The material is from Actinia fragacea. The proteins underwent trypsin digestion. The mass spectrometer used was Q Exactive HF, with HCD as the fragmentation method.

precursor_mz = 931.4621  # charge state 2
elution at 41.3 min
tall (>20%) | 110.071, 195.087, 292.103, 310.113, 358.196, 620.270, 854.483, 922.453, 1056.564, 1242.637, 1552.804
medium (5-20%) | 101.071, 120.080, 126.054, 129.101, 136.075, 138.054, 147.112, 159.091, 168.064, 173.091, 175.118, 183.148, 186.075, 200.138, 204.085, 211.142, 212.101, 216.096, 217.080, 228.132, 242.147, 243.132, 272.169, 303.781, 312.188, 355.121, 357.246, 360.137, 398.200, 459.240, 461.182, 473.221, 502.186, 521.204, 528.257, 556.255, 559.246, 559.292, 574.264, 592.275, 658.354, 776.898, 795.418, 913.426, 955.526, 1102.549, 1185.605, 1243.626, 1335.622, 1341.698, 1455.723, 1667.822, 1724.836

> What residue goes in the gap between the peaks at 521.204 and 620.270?
The distance between the peaks is 99.066, which fits the residue mass of valine (V), 99.068.

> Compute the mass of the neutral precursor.
It is 1860.910 Da, since (m/z − 1.00728) × 2 gives that value.

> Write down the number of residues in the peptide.
The peptide has 17 residues.

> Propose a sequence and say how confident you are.
1) HGDPNVGETTPVVTWPR (almost certain, 99%)

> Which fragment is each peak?
| m/z | ion |
|---|---|
| 175.118 | y1 |
| 272.169 | y2 |
| 559.292 | y4 |
| 658.354 | y5 |
| 854.483 | y7 |
| 955.526 | y8 |
| 1056.564 | y9 |
| 1185.605 | y10 |
| 1242.637 | y11 |
| 1341.698 | y12 |
| 1455.723 | y13 |
| 1552.804 | y14 |
| 776.898 | y14^2+ |
| 1667.822 | y15 |
| 1724.836 | y16 |
| 195.087 | b2 |
| 310.113 | b3 |
| 521.204 | b5 |
| 620.270 | b6 |
| 292.103 | b3-H2O |
| 592.275 | a6 |
| 922.453 | parent-H2O^2+ |
| 212.101 | internal PN |
| 110.071 | imm H |
| 159.091 | imm W |